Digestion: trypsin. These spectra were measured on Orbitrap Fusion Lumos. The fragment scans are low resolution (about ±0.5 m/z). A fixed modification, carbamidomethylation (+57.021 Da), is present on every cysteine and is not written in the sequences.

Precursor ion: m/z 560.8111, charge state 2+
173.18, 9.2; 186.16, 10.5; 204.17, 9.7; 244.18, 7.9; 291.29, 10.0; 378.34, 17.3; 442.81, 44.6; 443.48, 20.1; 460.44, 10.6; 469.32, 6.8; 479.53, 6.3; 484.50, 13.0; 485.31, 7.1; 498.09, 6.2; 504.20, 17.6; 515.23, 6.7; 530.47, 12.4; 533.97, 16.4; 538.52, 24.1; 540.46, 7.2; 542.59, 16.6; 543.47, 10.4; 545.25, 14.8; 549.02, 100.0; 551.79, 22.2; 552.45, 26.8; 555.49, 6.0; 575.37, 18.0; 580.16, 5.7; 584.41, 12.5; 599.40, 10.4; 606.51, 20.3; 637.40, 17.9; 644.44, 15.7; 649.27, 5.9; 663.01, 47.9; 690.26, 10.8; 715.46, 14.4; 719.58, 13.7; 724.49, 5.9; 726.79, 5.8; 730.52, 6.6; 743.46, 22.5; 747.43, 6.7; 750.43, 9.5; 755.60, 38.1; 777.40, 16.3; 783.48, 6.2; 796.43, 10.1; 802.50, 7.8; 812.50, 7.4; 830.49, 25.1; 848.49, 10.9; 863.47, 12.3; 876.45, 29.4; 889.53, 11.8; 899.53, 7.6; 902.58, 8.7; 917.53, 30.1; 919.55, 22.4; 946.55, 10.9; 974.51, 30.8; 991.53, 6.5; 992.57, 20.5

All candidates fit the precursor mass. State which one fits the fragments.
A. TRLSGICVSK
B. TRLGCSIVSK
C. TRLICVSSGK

C, sequence TRLICVSSGK. Ion matches (b and y): 6 for A, 3 for B and 12 for C.

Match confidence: confident
Interpreted peaks:
y2-H2O	186.16
y2	204.17
y3	291.29
y4	378.34
b4	484.50
precursor-H2O^2+	551.79
y6	637.40
b5	644.44
a6	715.46
b6	743.46
y7	750.43
a7	802.50
b7-H2O	812.50
b7	830.49
y8	863.47
a8	889.53
b8-H2O	899.53
b8	917.53
a9	946.55
b9	974.51